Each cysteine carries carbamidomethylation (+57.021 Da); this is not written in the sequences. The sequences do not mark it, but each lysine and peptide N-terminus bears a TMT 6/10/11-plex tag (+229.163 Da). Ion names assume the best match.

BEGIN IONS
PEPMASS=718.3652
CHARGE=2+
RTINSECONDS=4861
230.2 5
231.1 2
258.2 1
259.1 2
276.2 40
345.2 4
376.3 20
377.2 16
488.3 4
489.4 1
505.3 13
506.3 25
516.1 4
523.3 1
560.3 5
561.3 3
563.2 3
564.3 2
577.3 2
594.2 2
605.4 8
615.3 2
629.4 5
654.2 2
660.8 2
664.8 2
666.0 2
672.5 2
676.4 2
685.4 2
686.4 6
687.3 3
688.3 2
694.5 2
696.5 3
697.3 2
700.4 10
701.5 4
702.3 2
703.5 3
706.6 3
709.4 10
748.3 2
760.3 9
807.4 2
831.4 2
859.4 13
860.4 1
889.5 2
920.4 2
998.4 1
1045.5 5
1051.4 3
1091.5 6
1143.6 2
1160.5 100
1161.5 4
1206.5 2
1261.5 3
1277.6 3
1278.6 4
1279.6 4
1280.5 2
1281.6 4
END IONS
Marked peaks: 276.2 y(2) +TR; 577.3 y(4) +WD; 807.4 y(6) +MV; 1091.5 y(9) +GNI; 345.2 b(1) +D; 516.1 b(3) +GN; 629.4 b(4) +I; 760.3 b(5) +M; 859.4 b(6) +V; 1045.5 b(7) +W; 1160.5 b(8) +D; 1261.5 b(9) +T; 560.3 y(4)-NH3; 488.3 a(3); 709.4 precursor-H2O^2; 860.4 b(6)+i; 1161.5 b(8)+i
Peptide: DGNIMVWDTR, probability 99%
Mods: only the fixed ones; Formula: C59[13C]4H99N16[15N]O19S; Mass error: +2.1 ppm; Share of listed intensity explained: 53%; Backbone bonds with an ion: 8 of 9; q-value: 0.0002; From protein: Denticleless protein homolog (DTL, Q9NZJ0); Protein positions: 162-171; Order taken from the database: G2-N3

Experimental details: The biological material was derived from Homo sapiens. Experimental condition: run type: fraction series; strain: Jurkat; material: cells; health: T-cell acute lymphoblastic leukemia cell line; time: 4 hours; tmt channels: vehicle (DMSO) x3, ALV1 1 µM, ALV2 1 µM; fraction: 4. Digestion of the proteins employed trypsin. The instrument in this experiment was Orbitrap Fusion Lumos; ions were fragmented by CID. Low-resolution MS/MS; allow 0.5 m/z on fragment masses.